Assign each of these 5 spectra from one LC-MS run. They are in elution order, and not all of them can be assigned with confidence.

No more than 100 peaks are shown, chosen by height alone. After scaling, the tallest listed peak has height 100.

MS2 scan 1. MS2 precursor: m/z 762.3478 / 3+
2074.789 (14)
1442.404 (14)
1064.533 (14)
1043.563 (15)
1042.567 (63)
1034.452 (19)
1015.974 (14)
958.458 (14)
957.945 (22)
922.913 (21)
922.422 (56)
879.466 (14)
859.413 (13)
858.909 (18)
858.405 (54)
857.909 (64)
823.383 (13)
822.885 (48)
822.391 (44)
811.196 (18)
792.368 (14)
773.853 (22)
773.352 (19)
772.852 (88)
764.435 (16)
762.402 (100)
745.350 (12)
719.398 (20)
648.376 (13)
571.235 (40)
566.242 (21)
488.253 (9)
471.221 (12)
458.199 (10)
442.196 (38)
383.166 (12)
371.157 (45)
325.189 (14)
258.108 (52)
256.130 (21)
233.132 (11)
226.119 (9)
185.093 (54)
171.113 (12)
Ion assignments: 566.242 y4, 1034.452 y8, 772.852 y13++, 822.391 y14++ +V, 857.909 y15++ +A, 922.422 y16++ +E, 957.945 y17++ +A, 185.093 b2 +[Acetyl]-AA, 256.130 b3 +A, 371.157 b4 +D, 442.196 b5 +A, 571.235 b6 +E, 171.113 internal AV, 226.119 internal PQ, 258.108 internal AAD, 773.352 y13++ isotope, 773.853 y13++ 2nd isotope, 858.405 y15++ isotope, 858.909 y15++ 2nd isotope, 859.413 y15++ 3rd isotope
Best match: [Acetyl]-AAADAEAVPARGEPQQDC[Carbamidomethyl]C[Carbamidomethyl]VK
ID confidence: 0.90
Alternatives: none
Formula: C92H149N29O35S2
Matched intensity: 58%
Organism: Homo sapiens
Residues the ladder does not order: A1-A2, P9-E13, P14-D17, C18-K21

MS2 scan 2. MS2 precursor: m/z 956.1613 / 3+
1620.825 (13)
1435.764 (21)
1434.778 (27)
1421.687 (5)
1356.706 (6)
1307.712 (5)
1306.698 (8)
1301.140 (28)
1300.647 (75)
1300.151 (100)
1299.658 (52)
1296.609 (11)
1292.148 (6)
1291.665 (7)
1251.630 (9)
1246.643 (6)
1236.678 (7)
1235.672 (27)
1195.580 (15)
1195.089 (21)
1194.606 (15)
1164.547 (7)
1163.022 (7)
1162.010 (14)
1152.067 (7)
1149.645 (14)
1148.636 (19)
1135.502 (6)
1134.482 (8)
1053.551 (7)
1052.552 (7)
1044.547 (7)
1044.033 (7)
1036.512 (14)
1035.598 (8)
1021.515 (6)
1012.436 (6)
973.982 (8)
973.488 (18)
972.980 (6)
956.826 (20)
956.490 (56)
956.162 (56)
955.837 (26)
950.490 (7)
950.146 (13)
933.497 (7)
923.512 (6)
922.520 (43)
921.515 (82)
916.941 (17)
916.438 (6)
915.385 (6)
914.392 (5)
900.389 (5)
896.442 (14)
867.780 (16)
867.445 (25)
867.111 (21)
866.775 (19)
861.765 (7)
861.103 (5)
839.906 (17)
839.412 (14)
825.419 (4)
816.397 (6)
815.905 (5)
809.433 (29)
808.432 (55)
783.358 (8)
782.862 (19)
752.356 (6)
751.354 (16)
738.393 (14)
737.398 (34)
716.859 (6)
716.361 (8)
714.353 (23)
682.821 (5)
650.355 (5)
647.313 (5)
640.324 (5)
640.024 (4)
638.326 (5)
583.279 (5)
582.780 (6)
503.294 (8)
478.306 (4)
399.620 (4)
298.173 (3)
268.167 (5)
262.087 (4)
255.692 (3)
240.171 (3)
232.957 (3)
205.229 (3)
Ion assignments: 503.294 y5, 650.355 y6 +F, 737.398 y7 +S, 808.432 y8 +A, 921.515 y9 +L, 1148.636 y11 +NI, 1235.672 y12 +S, 1306.698 y13 +A, 1434.778 y14 +Q, 1620.825 y16 +AD, 1194.606 y23++, 1299.658 y25++ +PL, 866.775 y25+++, 268.167 b3 +GPL, 478.306 b5 +PL, 716.361 b14++, 815.905 b16++ +QA, 916.438 b18++ +SN, 972.980 b19++ +I, 240.171 a3, 950.146 precursor-NH3+++, 716.859 b14++ isotope, 809.433 y8 isotope, 867.111 y25+++ isotope, 867.445 y25+++ 2nd isotope, 867.780 y25+++ 3rd isotope, 916.941 b18++ isotope, 922.520 y9 isotope, 973.488 b19++ isotope, 973.982 b19++ 2nd isotope, 1149.645 y11 isotope, 1236.678 y12 isotope, 1300.151 y25++ isotope, 1300.647 y25++ 2nd isotope, 1301.140 y25++ 3rd isotope, 1307.712 y13 isotope
Best match: GPLPLSSQHRGDADQASNILASFGLSAR as its M+1 isotope
ID confidence: 0.85
Alternatives: something else - 0.15
Formula: C122H197N39O41
Matched intensity: 57%
Organism: Homo sapiens
Residues the ladder does not order: G1-L3, P4-L5, S6-D12, A13-D14, G24-R28

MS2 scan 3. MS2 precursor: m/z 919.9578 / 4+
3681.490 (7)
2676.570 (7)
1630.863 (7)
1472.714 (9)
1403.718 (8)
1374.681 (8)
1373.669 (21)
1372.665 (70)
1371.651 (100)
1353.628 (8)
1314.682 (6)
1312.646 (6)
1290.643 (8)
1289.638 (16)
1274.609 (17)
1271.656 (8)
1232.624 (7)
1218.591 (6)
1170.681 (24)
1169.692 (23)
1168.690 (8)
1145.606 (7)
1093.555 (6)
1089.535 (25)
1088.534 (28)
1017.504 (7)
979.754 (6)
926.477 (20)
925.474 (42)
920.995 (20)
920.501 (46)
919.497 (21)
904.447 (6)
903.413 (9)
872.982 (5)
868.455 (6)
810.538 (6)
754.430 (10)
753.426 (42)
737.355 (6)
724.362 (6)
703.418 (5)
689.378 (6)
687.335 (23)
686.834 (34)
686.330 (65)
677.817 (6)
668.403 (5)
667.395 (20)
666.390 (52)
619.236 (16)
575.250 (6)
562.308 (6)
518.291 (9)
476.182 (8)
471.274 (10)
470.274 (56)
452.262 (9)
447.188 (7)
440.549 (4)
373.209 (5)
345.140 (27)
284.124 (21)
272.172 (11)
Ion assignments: 272.172 y2 +PR, 470.274 y4 +PT, 666.390 y6 +PV, 753.426 y7 +S, 868.455 y8 +D, 925.474 y9 +G, 1088.534 y10 +Y, 1274.609 y12 +GE, 1371.651 y13 +P, 686.330 y13++, 1472.714 y14 +T, 345.140 b3 +SQE, 476.182 b4 +M, 575.250 b5 +V, 903.413 b9, 452.262 y4-H2O, 1353.628 y13-H2O, 677.817 y13-NH3++, 1093.555 b22-H2O++, 284.124 internal PGE, 447.188 internal PGEY, 619.236 internal PGEYGD, 471.274 y4 isotope, 667.395 y6 isotope, 668.403 y6 2nd isotope, 686.834 y13++ isotope, 687.335 y13++ 2nd isotope, 754.430 y7 isotope, 926.477 y9 isotope, 1089.535 y10 isotope, 1372.665 y13 isotope, 1373.669 y13 2nd isotope, 1374.681 y13 3rd isotope
Best match: SQEMVTGGILGPGNHLLDSPSLTPGEYGDSPVPTPR as its M+1 isotope
ID confidence: 0.90
Alternatives: none
Formula: C159H251N43O55S
Matched intensity: 72%
Organism: Homo sapiens
Residues the ladder does not order: S1-E3, T6-I9, L10-L22, G25-E26, P31-V32, P33-T34, P35-R36

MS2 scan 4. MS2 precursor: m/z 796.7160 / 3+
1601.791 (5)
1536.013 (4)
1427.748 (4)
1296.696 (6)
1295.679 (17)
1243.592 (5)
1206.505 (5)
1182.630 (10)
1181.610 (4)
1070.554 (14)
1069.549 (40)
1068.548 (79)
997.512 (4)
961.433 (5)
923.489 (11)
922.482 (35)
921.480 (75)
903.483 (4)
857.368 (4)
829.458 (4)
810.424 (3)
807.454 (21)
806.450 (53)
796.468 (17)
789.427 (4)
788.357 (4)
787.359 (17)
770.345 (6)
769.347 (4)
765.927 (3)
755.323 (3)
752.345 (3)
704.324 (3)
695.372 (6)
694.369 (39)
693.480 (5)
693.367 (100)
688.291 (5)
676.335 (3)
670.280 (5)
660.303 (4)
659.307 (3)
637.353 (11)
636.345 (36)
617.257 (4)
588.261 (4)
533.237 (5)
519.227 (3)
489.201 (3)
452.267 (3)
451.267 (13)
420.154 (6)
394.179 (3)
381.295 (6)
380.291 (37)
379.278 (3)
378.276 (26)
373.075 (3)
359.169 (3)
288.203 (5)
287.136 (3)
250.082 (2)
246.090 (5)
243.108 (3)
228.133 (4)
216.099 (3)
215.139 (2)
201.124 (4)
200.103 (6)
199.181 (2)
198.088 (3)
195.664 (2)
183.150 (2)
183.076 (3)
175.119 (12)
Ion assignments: 175.119 y1 +R, 288.203 y2 +L, 451.267 y3 +Y, 636.345 y5 +GQ, 693.367 y6 +G, 806.450 y7 +L, 921.480 y8 +D, 1068.548 y9 +F, 1295.679 y11 +NL, 200.103 b2 +AQ, 287.136 b3 +S, 617.257 b6 +SQD, 688.291 b7 +A, 787.359 b8 +V, 961.433 b10 +SS, 1206.505 b12 +MN, 676.335 y6-NH3, 789.427 y7-NH3, 183.076 b2-NH3, 670.280 b7-H2O, 769.347 b8-H2O, 857.368 b9-NH3, 198.088 internal QS-H2O, 216.099 internal QS, 228.133 internal NL, 243.108 internal GGQ, 246.090 internal MN, 420.154 internal SSMN, 452.267 y3 isotope, 637.353 y5 isotope, 694.369 y6 isotope, 695.372 y6 2nd isotope, 770.345 b8-H2O isotope, 788.357 b8 isotope, 807.454 y7 isotope, 922.482 y8 isotope, 923.489 y8 2nd isotope, 1069.549 y9 isotope, 1070.554 y9 2nd isotope
Best match: AQSSQDAVSSMNLFDLGGQYLR as its M+1 isotope
ID confidence: 0.90
Alternatives: none
Formula: C101H159N29O36S
Matched intensity: 77%
Organism: Homo sapiens
Residues the ladder does not order: A1-Q2, S4-D6, G18-Q19

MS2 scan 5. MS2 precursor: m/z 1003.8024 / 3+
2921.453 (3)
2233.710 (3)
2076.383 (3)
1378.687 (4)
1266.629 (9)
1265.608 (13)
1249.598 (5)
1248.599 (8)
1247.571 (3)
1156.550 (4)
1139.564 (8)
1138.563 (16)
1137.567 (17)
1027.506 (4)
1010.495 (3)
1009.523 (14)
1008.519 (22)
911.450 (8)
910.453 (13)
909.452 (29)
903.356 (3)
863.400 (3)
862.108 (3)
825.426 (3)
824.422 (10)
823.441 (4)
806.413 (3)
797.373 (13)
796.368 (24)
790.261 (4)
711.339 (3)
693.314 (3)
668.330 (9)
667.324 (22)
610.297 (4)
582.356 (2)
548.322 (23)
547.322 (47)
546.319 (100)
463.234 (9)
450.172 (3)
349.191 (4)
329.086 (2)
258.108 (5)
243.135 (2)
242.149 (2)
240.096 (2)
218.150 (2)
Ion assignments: 218.150 y2 +AK, 349.191 y3 +M, 463.234 y4 +N, 610.297 y5 +F, 667.324 y6 +G, 796.368 y7 +E, 909.452 y8 +L, 1008.519 y9 +V, 1137.567 y10 +E, 1265.608 y11 +Q, 1027.506 b10, 1156.550 b11 +E, 1248.599 y11-NH3, 711.339 b7-NH3, 824.422 b8-NH3, 240.096 internal EQ-H2O, 242.149 internal QL, 243.135 internal LE, 258.108 internal EQ, 668.330 y6 isotope, 797.373 y7 isotope, 825.426 b8-NH3 isotope, 910.453 y8 isotope, 911.450 y8 2nd isotope, 1009.523 y9 isotope, 1138.563 y10 isotope, 1139.564 y10 2nd isotope, 1249.598 y11-NH3 isotope
Best match: LDLNGNTLGEEGC[Carbamidomethyl]EQLQEVLEGFNMAK as its M+1 isotope
ID confidence: 0.65
Alternatives: LDLNGNTLGEEGC[Carbamidomethyl]EQ[Deamidated]LQEVLEGFNMAK - 0.20; something else - 0.15
The extra dalton could be deamidation or an isotope peak.
Organism: Homo sapiens

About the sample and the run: The sample originates from Homo sapiens. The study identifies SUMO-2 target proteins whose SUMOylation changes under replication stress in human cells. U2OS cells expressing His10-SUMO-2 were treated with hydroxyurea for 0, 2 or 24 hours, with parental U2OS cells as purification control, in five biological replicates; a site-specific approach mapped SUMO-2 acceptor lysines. Conditions of this sample: strain: U2OS; treatment: hydroxyurea; time: 2 h; extract: His10-SUMO-2 conjugate purification (denaturing). Digestion was done with trypsin. Fragmentation technique: HCD.